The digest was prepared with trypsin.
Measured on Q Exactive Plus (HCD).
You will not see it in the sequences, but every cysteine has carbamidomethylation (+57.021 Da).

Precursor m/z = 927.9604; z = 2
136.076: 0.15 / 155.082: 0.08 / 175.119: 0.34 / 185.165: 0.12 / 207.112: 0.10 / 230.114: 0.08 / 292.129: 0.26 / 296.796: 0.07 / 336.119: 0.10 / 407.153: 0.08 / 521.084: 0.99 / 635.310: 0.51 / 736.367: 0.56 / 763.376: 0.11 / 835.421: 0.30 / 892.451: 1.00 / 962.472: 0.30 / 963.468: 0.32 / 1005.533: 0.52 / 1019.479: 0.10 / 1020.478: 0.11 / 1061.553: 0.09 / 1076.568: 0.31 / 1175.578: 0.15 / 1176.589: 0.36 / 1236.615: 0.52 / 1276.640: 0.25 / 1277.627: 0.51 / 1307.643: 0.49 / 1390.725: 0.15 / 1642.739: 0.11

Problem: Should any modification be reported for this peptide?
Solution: No, none.

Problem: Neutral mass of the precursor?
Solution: Neutral mass: 1853.906 Da; formula: (m/z − 1.00728) × 2.

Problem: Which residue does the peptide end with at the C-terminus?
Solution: R, that is, arginine.

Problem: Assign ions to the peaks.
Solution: 175.12 = y1 +R, 635.31 = y5, 736.37 = y6 +T, 835.42 = y7 +V, 892.45 = y8 +G, 1005.53 = y9 +L, 1076.57 = y10 +A, 1236.62 = y11 +C, 1307.64 = y12 +A, 1642.74 = y15 +DGY, 963.47 = b9, 1020.48 = b10 +G, 185.17 = a2, 292.13 = internal-GYA, 336.12 = internal-DGY, 407.15 = internal-DGYA, 136.08 = imm(Y)

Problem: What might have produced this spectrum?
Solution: VLDGYACALGVTPSFER [99%]